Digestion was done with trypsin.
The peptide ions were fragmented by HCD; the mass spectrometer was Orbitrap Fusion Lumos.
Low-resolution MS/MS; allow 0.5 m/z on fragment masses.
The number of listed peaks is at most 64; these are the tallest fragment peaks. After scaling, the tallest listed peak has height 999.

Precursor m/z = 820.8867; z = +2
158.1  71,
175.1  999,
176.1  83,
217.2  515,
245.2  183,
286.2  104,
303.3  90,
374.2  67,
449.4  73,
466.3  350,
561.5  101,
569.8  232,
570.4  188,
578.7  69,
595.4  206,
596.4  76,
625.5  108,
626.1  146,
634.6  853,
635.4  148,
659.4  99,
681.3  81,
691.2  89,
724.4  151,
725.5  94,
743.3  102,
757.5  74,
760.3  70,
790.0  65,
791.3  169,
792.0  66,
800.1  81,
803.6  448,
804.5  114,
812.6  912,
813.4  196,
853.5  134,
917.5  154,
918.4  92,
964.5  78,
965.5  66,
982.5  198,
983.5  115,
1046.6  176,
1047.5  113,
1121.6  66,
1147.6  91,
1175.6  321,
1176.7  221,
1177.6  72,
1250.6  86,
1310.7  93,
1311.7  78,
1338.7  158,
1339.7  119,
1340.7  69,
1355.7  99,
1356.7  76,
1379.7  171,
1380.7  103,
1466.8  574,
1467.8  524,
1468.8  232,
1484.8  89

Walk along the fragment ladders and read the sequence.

Precursor m/z = 820.8867, charge = 2+, neutral mass = 1639.759 Da.

y fragments, read from the C-terminus, starting with one water and one proton (19.018):
y1 175.1: +156.1 = R
y2 303.3: +128.2 = K/Q
y3 466.3: +163.0 = Y
y4 595.4: +129.1 = E
y5 724.4: +129.0 = E
y6 853.5: +129.1 = E
y7 982.5: +129.0 = E
Subtracting the last y ion from MH+: 658.3 = an unassigned stretch

b ladder as read from the N-terminus, with a proton (1.007) as the base:
b2 245.2: +244.2 = possibly D + E, or F + P, or L/I + M, or M(+15.99) + P (order not shown)
b3 374.2: +129.0 = E
b5 659.4: +285.2 = possibly E + R, or V + W (order not shown)
b7 917.5: +258.1 = a gap consistent with E + E
b8 1046.6: +129.1 = E
b9 1175.6: +129.0 = E
b10 1338.7: +163.1 = Y
b11 1466.8: +128.1 = K/Q
Taking water and the last b ion from MH+ leaves 156.0 = R

Result: <244.2>E<285.2>EEEEY(K/Q)R, incomplete where a mass is shown.

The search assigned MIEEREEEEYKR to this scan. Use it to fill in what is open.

The gap of 244.2 is MI, calculated 244.125.
The gap of 285.2 is ER, calculated 285.144.
Total: 1639.751 Da calculated, 1639.759 Da from the precursor.

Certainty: 99%
Identified fragments: 175.1: y(1)+ | 303.3: y(2)+ | 466.3: y(3)+ | 595.4: y(4)+ | 724.4: y(5)+ | 853.5: y(6)+ | 982.5: y(7)+ | 569.8: y(8)++ | 634.6: y(9)++ | 245.2: b(2)+ | 374.2: b(3)+ | 659.4: b(5)+ | 917.5: b(7)+ | 1046.6: b(8)+ | 1175.6: b(9)+ | 1338.7: b(10)+ | 1466.8: b(11)+ | 158.1: y(1)-NH3+ | 286.2: y(2)-NH3+ | 449.4: y(3)-NH3+ | 964.5: y(7)-H2O+ | 1121.6: y(8)-NH3+ | 1250.6: y(9)-NH3+ | 625.5: y(9)-H2O++ | 1379.7: y(10)-NH3+ | 217.2: a(2)+ | 1147.6: a(9)+ | 596.4: y(4)+ 13C | 918.4: b(7)+ 13C | 983.5: y(7)+ 13C | 1047.5: b(8)+ 13C | 1176.7: b(9)+ 13C | 1339.7: b(10)+ 13C | 1380.7: y(10)-NH3+ 13C | 1467.8: b(11)+ 13C